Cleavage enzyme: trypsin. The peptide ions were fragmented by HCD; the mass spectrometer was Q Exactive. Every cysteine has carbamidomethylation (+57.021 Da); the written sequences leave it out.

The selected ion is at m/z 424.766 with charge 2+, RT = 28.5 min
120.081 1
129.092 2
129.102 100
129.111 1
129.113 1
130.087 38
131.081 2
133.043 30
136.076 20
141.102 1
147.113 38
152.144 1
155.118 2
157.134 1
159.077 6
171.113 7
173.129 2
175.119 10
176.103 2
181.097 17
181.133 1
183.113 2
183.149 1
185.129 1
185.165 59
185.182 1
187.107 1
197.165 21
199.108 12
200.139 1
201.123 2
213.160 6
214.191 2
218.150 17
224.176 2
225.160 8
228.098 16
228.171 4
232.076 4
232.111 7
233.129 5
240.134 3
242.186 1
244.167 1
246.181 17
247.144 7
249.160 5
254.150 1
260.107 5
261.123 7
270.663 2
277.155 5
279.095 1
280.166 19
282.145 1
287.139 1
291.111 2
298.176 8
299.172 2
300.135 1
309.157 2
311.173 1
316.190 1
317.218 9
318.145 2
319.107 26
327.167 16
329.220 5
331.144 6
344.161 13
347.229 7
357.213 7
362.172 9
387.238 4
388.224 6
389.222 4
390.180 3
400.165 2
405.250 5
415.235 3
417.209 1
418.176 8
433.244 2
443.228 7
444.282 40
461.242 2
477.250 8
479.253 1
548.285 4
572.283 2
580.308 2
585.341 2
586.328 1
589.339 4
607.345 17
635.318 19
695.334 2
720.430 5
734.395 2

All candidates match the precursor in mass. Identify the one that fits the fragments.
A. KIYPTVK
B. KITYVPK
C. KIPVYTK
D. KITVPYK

A, which is KIYPTVK.

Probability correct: 99%
Fragment matches: y1-H2O (129.102) | y1-NH3 (130.087) | Y immonium (136.076) | y1 (147.113) | a2 (214.191) | b2-H2O (224.176) | b2-NH3 (225.160) | y2-H2O (228.171) | b2 (242.186) | y2 (246.181) | int(PTV-H2O) (280.166) | int(PTV) (298.176) | y3-H2O (329.220) | int(YPT-H2O) (344.161) | y3 (347.229) | int(YPT) (362.172) | b3-H2O (387.238) | b3-NH3 (388.224) | b3 (405.250) | y4 (444.282) | int(YPTV) (461.242) | b5-H2O (585.341) | b5-NH3 (586.328) | y5-H2O (589.339) | y5 (607.345) | y6 (720.430)